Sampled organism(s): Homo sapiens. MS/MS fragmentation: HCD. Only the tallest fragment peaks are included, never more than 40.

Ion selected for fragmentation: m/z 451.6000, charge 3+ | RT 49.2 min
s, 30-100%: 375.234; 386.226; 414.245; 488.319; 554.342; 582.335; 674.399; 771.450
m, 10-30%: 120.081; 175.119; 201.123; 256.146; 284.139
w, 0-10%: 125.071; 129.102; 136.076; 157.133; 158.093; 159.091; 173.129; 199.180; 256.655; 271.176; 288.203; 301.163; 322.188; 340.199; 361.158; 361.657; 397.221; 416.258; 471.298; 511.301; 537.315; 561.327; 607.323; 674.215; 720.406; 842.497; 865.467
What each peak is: y(1) = 175.119, y(2) = 288.203, y(3) = 375.234, y(4) = 488.319, y(5) = 674.399, y(6) = 771.450, y(6)++ = 386.226, b(3) = 301.163, b(4) = 414.245, b(5) = 511.301, b(6) = 582.335, b(7)++ = 340.199, b(8) = 865.467, y(1)-NH3 = 158.093, y(2)-NH3 = 271.176, b(3)-NH3 = 284.139, b(4)-NH3 = 397.221, a(6) = 554.342, int. IS-CO = 173.129, int. IS = 201.123, imm W = 159.091
Rank 1: RSGLPAPWISLR - high
Chemical formula: C62H101N19O15 | Error: +4.2 ppm | Intensity explained: 85% | Residues the ladder does not order: R1-G3